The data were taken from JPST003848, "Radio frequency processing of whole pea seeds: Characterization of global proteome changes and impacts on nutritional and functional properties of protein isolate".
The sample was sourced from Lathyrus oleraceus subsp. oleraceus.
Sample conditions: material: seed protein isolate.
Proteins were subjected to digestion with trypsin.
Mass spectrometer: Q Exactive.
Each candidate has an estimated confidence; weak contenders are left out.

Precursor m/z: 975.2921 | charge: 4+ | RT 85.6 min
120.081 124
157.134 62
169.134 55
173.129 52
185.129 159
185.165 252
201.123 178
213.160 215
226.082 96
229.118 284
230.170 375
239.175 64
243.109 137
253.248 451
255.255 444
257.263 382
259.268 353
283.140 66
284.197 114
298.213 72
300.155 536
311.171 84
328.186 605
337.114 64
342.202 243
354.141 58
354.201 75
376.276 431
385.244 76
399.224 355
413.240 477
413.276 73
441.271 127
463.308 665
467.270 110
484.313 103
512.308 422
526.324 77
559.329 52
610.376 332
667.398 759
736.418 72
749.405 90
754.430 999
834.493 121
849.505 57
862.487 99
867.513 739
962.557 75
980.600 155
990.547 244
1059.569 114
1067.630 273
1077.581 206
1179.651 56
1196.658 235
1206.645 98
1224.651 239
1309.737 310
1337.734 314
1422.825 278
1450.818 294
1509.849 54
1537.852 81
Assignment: VLDLAIPVNRPGQIQSFLLSGNQNQQSILSGFSK[TMT6plex]
Confidence: toss-up
Not ruled out: VLDLAIPVNRPGQLQSFLLSGNQNQQSILSGFSK[TMT6plex] [toss-up]
Peak labels, assuming the first:
* 120.081 = imm F
* 157.134 = internal LA-28
* 173.129 = internal LS-28
* 185.129 = internal LA
* 185.165 = a2
* 201.123 = internal LS
* 213.160 = b2
* 229.118 = internal LD
* 230.170 = cleaved tag
* 243.109 = internal NQ
* 283.140 = internal PGQ
* 298.213 = internal LAI
* 300.155 = internal DLA
* 311.171 = internal PVN
* 328.186 = b3
* 342.202 = internal LDL
* 376.276 = y1
* 413.240 = internal LDLA
* 413.276 = a4
* 441.271 = b4
* 463.308 = y2
* 467.270 = internal PVNR
* 484.313 = a5
* 512.308 = b5
* 610.376 = y3
* 667.398 = y4
* 736.418 = y5-18
* 754.430 = y5
* 849.505 = y6-18
* 867.513 = y6
* 980.600 = y7
* 1059.569 = y27^3
* 1067.630 = y8
* 1206.645 = y20^2